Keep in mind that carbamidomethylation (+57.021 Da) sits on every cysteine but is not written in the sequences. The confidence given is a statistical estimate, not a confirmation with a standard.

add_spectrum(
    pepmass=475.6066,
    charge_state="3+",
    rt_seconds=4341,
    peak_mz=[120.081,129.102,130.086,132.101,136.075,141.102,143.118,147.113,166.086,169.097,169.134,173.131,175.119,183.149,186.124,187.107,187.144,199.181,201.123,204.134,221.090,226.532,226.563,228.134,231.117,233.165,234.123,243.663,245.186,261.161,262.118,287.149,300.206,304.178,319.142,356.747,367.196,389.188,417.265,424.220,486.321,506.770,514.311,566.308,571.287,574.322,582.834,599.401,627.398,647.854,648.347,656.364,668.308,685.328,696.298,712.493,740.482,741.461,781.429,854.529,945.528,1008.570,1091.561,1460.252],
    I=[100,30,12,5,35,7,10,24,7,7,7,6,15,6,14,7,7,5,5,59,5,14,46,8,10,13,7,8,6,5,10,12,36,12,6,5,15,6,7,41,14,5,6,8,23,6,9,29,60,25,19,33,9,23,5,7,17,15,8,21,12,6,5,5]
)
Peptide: IFRPILNFGYGK - 0.99
Formula: C70H105N17O15
Monoisotopic mass: 1423.7976 Da
Mass error: +0.3 ppm
Matched intensity: 68%
Backbone bonds with an ion: 11 of 11
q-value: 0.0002
Source protein: Glycosyl transferase family 2 (CBS1_06835, A0ABX5QSG8)
Location: 245-256
Neutral mass: 1423.798 Da
Residues whose order the peaks leave open: none
Identified fragments: 120.081 -> imm(F) | 129.102 -> y1-H2O | 130.086 -> y1-NH3 | 136.075 -> imm(Y) | 147.113 -> y1 | 186.124 -> y2-H2O | 187.107 -> y2-NH3 | 204.134 -> y2 | 228.134 -> int LN | 233.165 -> a2 | 234.123 -> int NF-CO | 261.161 -> b2 | 262.118 -> int NF | 304.178 -> int FR | 319.142 -> int NFG | 367.196 -> y3 | 417.265 -> b3 | 424.220 -> y4 | 486.321 -> a4 | 514.311 -> b4 | 571.287 -> y5 | 574.322 -> y10-NH3 2+ | 582.834 -> y10 2+ | 599.401 -> a5 | 627.398 -> b5 | 647.854 -> y11-NH3 2+ | 656.364 -> y11 2+ | 668.308 -> y6-NH3 | 685.328 -> y6 | 740.482 -> b6 | 854.529 -> b7 | 1008.570 -> y9

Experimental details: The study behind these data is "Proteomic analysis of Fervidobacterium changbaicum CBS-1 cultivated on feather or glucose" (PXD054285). Sample organism: Fervidobacterium changbaicum. The digesting enzyme was trypsin. The measurements were made on Orbitrap Exploris 480.